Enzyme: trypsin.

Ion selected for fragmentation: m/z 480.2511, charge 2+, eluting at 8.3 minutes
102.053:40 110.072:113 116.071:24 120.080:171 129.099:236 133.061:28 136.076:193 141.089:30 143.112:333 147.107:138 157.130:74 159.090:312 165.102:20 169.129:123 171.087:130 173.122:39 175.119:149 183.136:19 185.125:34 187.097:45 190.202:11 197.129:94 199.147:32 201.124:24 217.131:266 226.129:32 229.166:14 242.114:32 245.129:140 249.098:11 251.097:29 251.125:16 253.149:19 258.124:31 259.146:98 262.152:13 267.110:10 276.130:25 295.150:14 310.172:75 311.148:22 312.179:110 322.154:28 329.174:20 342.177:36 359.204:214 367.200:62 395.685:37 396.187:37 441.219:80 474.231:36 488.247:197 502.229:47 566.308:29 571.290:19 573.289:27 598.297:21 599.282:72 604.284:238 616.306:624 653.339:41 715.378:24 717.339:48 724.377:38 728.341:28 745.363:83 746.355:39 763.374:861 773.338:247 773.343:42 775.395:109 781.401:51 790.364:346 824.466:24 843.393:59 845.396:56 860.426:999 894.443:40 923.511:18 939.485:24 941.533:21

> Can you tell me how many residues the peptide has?
The peptide is 8 residues long.

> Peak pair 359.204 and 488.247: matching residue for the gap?
Observed difference: 129.043. Matching residue: glutamate (E). Residue mass: 129.043.

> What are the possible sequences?
VPFQEPSR
Est. probability: 0.99
Runners-up: none

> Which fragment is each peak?
120.080 = imm F, 175.119 = y1, 197.129 = b2, 245.129 = PF internal, 262.152 = y2, 342.177 = y3-NH3, 359.204 = y3, 488.247 = y4, 502.229 = PFQE internal, 598.297 = y5-H2O, 599.282 = y5-NH3, 616.306 = y5, 745.363 = y6-H2O, 763.374 = y6, 843.393 = y7-NH3, 860.426 = y7